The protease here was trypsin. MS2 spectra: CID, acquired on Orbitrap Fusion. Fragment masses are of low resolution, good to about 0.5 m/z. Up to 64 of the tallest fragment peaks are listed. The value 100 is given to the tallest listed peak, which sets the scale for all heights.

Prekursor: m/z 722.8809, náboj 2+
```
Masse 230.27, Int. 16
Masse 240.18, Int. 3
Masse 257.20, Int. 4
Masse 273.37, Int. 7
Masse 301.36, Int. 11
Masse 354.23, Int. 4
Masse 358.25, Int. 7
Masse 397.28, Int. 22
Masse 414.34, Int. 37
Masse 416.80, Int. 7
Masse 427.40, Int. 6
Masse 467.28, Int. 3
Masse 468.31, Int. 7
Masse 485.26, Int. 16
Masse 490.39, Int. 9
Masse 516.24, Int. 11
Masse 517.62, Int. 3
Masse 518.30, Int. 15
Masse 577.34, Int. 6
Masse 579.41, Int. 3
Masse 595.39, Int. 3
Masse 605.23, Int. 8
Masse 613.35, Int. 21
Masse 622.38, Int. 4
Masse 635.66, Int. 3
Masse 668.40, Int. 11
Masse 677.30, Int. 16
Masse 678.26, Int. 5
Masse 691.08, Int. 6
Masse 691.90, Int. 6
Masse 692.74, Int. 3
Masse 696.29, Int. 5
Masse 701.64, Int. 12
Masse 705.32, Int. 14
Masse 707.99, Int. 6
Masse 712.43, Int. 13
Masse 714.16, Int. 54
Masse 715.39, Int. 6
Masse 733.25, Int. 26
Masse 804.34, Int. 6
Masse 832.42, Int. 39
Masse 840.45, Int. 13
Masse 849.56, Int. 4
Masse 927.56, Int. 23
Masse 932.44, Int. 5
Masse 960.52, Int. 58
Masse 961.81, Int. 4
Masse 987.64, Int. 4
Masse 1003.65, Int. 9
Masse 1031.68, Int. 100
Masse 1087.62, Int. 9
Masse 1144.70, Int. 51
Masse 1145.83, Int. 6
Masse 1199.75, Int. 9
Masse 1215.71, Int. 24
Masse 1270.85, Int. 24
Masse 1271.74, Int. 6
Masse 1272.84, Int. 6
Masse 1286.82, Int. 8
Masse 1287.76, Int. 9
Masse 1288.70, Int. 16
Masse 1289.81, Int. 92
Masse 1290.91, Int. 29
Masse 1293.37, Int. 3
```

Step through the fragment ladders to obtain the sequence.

Precursor at m/z 722.8809 and 2+, hence neutral mass 1443.747 Da.

y ladder, starting at 19.018 for water plus a proton, read from the C-terminus:
y ion 414.34: +395.32 = residues not identified by this step
y ion 485.26: +70.92 = A
y ion 613.35: +128.09 = Q
y ion 712.43: +99.08 = V
y ion 840.45: +128.02 = Q
y ion 927.56: +87.11 = S
y ion 1087.62: +160.06 = C(+57.02)
y ion 1144.70: +57.08 = G
MH+ exceeds the last y ion by 300.05, corresponding to A with the terminal +229.16

b ions read from the N-terminal end; the starting point is a proton (1.007):
b1 301.36: +300.35 = A with the terminal +229.16
b2 358.25: +56.89 = G
b3 518.30: +160.05 = C(+57.02)
b4 605.23: +86.93 = S
b5 733.25: +128.02 = Q
b6 832.42: +99.17 = V
b7 960.52: +128.10 = Q
b8 1031.68: +71.16 = A
b10 1199.75: +168.07 = a gap, perhaps A + P
b11 1270.85: +71.10 = A
End of the b ladder to MH+ - H2O: 155.89 = R

From these steps alone: [+229.1629]-AGC[+57.0215]SQVQA(168.07 Da)AR.

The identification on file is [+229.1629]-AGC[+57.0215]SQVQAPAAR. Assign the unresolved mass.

Gap 168.07 -> PA (168.090)
The peptide's calculated mass is 1443.746 Da.

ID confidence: almost certain
Peaks accounted for: {"a1": 273.37, "b1": 301.36, "b2": 358.25, "y4-NH3": 397.28, "y4": 414.34, "y5-H2O": 467.28, "y5-NH3": 468.31, "y5": 485.26, "a3": 490.39, "b3": 518.30, "a4": 577.34, "y6-H2O": 595.39, "b4": 605.23, "y6": 613.35, "a5": 705.32, "y7": 712.43, "prec-H2O²⁺": 714.16, "b5": 733.25, "b6": 832.42, "y8": 840.45, "y9": 927.56, "a7": 932.44, "b7": 960.52, "a8": 1003.65, "b8": 1031.68, "y10": 1087.62, "y11": 1144.70, "y11+i": 1145.83, "b10": 1199.75, "b11": 1270.85, "b11+i": 1271.74}